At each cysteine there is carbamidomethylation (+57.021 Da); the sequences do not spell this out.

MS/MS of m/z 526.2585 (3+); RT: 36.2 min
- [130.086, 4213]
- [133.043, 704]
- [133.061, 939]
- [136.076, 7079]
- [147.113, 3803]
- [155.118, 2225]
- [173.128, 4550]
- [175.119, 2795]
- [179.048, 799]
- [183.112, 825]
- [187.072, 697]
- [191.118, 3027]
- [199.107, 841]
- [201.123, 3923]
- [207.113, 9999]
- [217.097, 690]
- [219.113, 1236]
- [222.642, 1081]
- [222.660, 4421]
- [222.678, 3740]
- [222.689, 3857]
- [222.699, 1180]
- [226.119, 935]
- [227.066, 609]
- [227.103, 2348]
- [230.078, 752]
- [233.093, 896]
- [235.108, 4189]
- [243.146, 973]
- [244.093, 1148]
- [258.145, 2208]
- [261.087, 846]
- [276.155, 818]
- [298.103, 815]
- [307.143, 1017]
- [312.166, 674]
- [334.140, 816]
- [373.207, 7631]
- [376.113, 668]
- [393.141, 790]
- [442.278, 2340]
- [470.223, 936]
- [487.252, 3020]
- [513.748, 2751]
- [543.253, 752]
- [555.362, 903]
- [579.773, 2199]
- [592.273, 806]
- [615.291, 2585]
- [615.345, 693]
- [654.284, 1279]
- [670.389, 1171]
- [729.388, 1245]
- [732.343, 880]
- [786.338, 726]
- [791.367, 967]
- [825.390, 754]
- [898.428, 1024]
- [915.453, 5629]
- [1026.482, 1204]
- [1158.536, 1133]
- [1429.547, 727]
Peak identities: y1-NH3 = 130.09; y1 = 147.11; a2 = 173.13; b2-H2O = 183.11; int AD = 187.07; int FA-CO = 191.12; int PE-CO = 199.11; b2 = 201.12; int SF-CO = 207.11; int SF-H2O = 217.10; int FA = 219.11; int PE = 227.10; int SF = 235.11; int NK = 243.15; int DQ = 244.09; y2-H2O = 258.15; y2 = 276.16; int FAD = 334.14; y3 = 373.21; y4-NH3 = 470.22; y4 = 487.25; y9-NH3(2+) = 513.75; y10(2+) = 579.77; y11(2+) = 615.29; y5 = 615.35; y6 = 729.39; y13(2+) = 732.34; y8-NH3 = 898.43; y8 = 915.45; y9-NH3 = 1026.48; y10 = 1158.54
Hits:
1. LSFADQGENKNPEK: 0.99
Chemical formula: C67H105N19O25 | Calculated mass: 1575.7529 Da | Mass error: +0.5 ppm | Bonds covered: 11 of 13 | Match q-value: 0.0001 | Protein: Tripeptidyl-peptidase 2 (KK1_016535, A0A151T4Q0) | Precursor neutral mass: 1575.754 Da | Stretches of unproven order: D5-Q6, G7-E8

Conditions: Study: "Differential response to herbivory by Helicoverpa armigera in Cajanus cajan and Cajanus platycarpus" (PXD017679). The origin of the sample is Cajanus cajan. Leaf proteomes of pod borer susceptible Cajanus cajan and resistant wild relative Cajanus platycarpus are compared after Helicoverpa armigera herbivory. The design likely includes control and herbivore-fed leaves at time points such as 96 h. Sample details: material: leaf. The enzyme used for digestion was trypsin. The instrument used was Q Exactive HF.